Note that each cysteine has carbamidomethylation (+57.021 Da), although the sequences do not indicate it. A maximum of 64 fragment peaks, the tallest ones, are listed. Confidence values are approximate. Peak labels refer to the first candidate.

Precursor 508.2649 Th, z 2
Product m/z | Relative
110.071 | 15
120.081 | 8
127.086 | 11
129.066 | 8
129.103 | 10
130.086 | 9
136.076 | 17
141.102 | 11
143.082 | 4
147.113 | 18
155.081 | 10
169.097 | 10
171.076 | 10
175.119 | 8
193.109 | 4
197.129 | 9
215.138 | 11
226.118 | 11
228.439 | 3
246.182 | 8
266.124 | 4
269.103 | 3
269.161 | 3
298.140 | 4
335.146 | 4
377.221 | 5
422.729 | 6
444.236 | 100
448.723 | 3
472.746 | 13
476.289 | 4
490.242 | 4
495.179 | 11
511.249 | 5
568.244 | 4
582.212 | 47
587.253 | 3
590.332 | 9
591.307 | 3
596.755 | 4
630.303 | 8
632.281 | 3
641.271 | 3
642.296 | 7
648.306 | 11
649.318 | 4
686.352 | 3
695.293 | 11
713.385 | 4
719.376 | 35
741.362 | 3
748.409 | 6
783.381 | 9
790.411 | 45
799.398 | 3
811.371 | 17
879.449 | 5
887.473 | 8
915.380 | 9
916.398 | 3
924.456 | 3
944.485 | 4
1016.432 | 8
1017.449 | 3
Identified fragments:
* 147.11 = y1
* 246.18 = y2
* 377.22 = y3
* 476.29 = y4
* 590.33 = y5
* 719.38 = y6
* 790.41 = y7
* 887.47 = y8
* 444.24 = y8^2
* 944.49 = y9
* 472.75 = y9^2
* 129.07 = b2
* 226.12 = b3
* 129.10 = y1-H2O
* 130.09 = y1-NH3
* 127.09 = internal GP-CO
* 141.10 = internal PA-CO
* 155.08 = internal GP
* 169.10 = internal PA
* 298.14 = internal PAE
* 511.25 = internal PAENV
Top candidate: AGPAENVMVK
Probability: 99%
Lower-ranked matches: -
Elemental formula: C43H74N12O14S
Share of listed intensity explained: 52%
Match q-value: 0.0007
Likely also present: ELAGHTGYLSCCR [z=3] - y1 175.12, y2 335.15, y3 495.18, y4 582.21, y5 695.29, y7 915.38, y8 1016.43

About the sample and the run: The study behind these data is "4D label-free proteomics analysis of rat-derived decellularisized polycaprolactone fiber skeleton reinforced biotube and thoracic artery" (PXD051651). Material from Rattus norvegicus was analysed. Enzymatic digestion was performed using trypsin. Instrument: Orbitrap Fusion; fragmentation: HCD.